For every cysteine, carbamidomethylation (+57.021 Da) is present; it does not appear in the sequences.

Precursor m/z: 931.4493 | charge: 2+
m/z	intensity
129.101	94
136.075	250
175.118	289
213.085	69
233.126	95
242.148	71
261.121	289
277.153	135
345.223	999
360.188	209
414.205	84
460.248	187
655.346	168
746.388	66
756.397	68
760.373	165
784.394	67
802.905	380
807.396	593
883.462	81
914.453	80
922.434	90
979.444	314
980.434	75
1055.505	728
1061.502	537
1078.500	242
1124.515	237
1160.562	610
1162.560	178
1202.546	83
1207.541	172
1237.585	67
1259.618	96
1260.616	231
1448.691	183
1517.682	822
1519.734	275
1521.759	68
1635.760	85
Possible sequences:
1. AADRLQEVGDFAEDIGR - 90%
PTMs: none
Monoisotopic mass: 1860.8966 Da
Intensity explained: 64%
Backbone bonds with an ion: 10 of 16
Protein: Receptor expression-enhancing protein (MEDL_48386, A0A8S3TWG9)
Position in protein: 166-182
Protein's organism: Mytilus edulis
Order not fixed by the main ion series: A1-D3, L5-Q6, F11-E13, I15-G16
What each peak is: 175.118: y1+ +R | 345.223: y3+ +IG | 460.248: y4+ +D | 807.396: y7+ +FAE | 922.434: y8+ +D | 979.444: y9+ +G | 1078.500: y10+ +V | 1207.541: y11+ +E | 1448.691: y13+ +LQ | 802.905: y14++ +R | 414.205: b4+ | 655.346: b6+ +LQ | 784.394: b7+ +E | 883.462: b8+ +V | 1055.505: b10+ +GD | 1517.682: b14+ | 1061.502: y10-NH3+ | 756.397: a7+ | 242.148: internal LQ

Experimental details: The material is from Mytilus edulis. Experimental condition: material: digestive gland mitochondria; extract: phosphoprotein enrichment; treatment: hypoxia-reoxygenation (10 min anoxia, 15 min reoxygenation). Proteins were cut into peptides with trypsin. The experiment used Q Exactive as its mass spectrometer.